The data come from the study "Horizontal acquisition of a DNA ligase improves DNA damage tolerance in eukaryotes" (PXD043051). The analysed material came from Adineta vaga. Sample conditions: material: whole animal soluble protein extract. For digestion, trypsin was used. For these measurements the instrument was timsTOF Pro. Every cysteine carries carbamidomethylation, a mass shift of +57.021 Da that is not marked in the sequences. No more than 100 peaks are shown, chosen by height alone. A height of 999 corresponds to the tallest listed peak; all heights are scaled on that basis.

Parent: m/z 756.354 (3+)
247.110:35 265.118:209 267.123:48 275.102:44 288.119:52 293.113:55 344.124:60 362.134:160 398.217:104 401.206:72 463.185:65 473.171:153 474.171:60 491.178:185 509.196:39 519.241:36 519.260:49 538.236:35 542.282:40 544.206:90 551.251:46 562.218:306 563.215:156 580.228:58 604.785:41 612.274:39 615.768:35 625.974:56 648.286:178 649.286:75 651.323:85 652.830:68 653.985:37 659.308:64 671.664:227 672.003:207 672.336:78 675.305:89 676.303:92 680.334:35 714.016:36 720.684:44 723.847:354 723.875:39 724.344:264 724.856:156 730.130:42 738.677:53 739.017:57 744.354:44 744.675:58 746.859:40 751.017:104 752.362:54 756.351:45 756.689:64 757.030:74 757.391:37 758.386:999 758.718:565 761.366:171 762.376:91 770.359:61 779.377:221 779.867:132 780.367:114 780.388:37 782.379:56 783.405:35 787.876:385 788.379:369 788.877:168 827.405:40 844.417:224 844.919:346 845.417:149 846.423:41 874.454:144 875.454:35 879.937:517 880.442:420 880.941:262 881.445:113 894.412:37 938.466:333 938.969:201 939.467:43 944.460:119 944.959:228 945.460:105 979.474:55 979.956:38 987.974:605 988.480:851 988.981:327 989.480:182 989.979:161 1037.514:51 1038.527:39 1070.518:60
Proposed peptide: EYSEALQAGH[Oxidation]GAYLLEQDEK, 65%
Peak assignments: 265.118 = a2, 275.102 = b2-H2O, 288.119 = internal-SEA, 293.113 = b2, 362.134 = b3-H2O, 401.206 = internal-SEAL, 491.178 = b4-H2O, 519.241 = y4, 519.260 = y8++, 562.218 = b5-H2O, 580.228 = b5, 615.768 = b12++, 648.286 = y5, 649.286 = y5 13C, 675.305 = b6-H2O, 723.847 = y13++, 724.344 = y13++ 13C, 756.351 = precursor+++, 756.689 = precursor+++ 13C, 757.030 = precursor+++ 13C2, 761.366 = y6, 762.376 = y6 13C, 787.876 = y14++, 788.379 = y14++ 13C, 788.877 = y14++ 13C2, 844.417 = y15++, 844.919 = y15++ 13C, 845.417 = y15++ 13C2, 874.454 = y7, 875.454 = y7 13C, 879.937 = y16++, 880.442 = y16++ 13C, 880.941 = y16++ 13C2, 881.445 = y16++ 13C3, 944.460 = y17++, 944.959 = y17++ 13C, 945.460 = y17++ 13C2, 987.974 = y18++, 988.480 = y18++ 13C, 988.981 = y18++ 13C2, 989.480 = y18++ 13C3, 1037.514 = y8